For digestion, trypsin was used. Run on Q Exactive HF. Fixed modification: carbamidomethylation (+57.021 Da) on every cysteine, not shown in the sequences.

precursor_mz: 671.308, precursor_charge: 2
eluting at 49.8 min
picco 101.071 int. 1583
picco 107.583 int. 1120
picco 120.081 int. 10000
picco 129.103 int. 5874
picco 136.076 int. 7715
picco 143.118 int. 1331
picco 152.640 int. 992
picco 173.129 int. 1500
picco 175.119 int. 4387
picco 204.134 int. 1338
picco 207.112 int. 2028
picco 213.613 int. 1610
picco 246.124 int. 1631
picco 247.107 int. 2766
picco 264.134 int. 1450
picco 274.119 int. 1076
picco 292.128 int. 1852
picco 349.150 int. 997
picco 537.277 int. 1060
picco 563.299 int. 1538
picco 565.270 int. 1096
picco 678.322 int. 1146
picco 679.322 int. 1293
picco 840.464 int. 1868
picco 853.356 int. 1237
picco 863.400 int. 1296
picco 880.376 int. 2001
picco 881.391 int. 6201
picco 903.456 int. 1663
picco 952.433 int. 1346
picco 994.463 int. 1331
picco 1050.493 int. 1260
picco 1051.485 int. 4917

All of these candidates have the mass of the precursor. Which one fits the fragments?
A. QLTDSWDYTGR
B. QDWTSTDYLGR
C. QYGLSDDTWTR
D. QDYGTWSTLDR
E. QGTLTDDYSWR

Select C (QYGLSDDTWTR).

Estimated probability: 99%
Matched peaks: a1 = 101.071, Imm-Y = 136.076, y1 = 175.119, a2 = 264.134, b2-H2O = 274.119, b2 = 292.128, b3 = 349.150, y4 = 563.299, y5 = 678.322, b8 = 880.376, y9 = 1050.493